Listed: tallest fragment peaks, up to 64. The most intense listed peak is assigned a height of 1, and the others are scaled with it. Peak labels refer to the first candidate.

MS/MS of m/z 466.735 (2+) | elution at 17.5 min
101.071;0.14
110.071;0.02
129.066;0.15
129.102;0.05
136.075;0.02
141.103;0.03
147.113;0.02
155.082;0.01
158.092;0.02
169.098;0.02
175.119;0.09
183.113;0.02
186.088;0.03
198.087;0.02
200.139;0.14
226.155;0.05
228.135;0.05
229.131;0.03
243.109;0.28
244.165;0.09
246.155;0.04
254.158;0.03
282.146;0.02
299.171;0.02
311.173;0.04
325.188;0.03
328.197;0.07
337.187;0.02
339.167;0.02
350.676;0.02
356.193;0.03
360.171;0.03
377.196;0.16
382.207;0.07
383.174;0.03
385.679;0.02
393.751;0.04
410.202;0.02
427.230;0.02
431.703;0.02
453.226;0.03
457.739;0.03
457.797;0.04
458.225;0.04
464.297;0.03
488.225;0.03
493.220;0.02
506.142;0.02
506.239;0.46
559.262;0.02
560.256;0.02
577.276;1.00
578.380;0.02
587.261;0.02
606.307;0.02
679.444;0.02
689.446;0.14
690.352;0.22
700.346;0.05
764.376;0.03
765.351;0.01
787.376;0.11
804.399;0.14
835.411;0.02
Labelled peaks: 175.12 y1, 246.16 y2, 377.20 y3, 506.24 y4, 577.28 y5, 804.40 y7, 129.07 b2, 243.11 b3, 356.19 b4, 427.23 b5, 158.09 y1-NH3, 229.13 y2-NH3, 360.17 y3-NH3, 488.23 y4-H2O, 559.26 y5-H2O, 787.38 y7-NH3, 339.17 b4-NH3, 410.20 b5-NH3, 101.07 a2, 328.20 a4, 458.23 precursor-NH3^2+, 186.09 internal AN, 200.14 internal NL-CO, 228.14 internal NL, 299.17 internal ANL
Leading candidate: GANLAEMAR (prob. 99%)
Mods: none | Monoisotopic mass: 931.4546 Da | Intensity explained: 69% | Backbone bonds with an ion: 7 of 8 | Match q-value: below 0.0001 | Species: Akkermansia muciniphila | Neutral mass: 931.455 Da

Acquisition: Sampled organism(s): Akkermansia muciniphila ATCC BAA-835. Sample details: strain: MucT (ATCC BAA-835); material: cells; medium: basal medium; treatment: vehicle control; time: 12 h. The protein sample was treated with trypsin for digestion. Instrument: Orbitrap Exploris 480, HCD.